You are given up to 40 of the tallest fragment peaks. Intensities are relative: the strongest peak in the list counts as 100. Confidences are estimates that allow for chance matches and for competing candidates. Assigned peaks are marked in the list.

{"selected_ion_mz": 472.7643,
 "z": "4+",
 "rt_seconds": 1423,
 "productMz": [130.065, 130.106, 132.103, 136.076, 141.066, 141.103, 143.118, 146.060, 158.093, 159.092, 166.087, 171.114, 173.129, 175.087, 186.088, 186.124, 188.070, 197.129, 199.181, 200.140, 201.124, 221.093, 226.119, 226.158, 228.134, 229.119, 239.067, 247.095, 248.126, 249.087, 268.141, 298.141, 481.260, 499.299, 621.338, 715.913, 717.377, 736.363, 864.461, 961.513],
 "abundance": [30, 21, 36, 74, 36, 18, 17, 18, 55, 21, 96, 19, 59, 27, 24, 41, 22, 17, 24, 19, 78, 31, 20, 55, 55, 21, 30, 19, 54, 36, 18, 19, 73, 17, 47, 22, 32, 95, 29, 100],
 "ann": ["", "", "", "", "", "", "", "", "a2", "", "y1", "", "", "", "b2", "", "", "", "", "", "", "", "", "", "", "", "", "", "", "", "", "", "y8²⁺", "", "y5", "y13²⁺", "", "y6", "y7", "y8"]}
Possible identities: {"NASGKLGVSLPKDGRLEF": "90%"}
Modifications: none
Molecular formula: C83H138N24O26
Monoisotopic mass: 1887.0214 Da
Error: +3.5 ppm
Explained intensity: 36%
Cleavages seen: 7 of 17
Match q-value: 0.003
Observed mass: 1887.028 Da
Residues the ladder does not order: N1-A2, S3-K5, L6-L10, G14-E17

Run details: This one is from Nitrospira moscoviensis. Conditions of this sample: strain: M-1; genome: NZ_CP011801.1; material: cells; medium: NOB mineral salts medium with nitrite; setting: membrane bioreactor, steady state; extract: membrane protein fraction (DDM solubilised). The peptides come from proteins digested with chymotrypsin. Instrument: Q Exactive.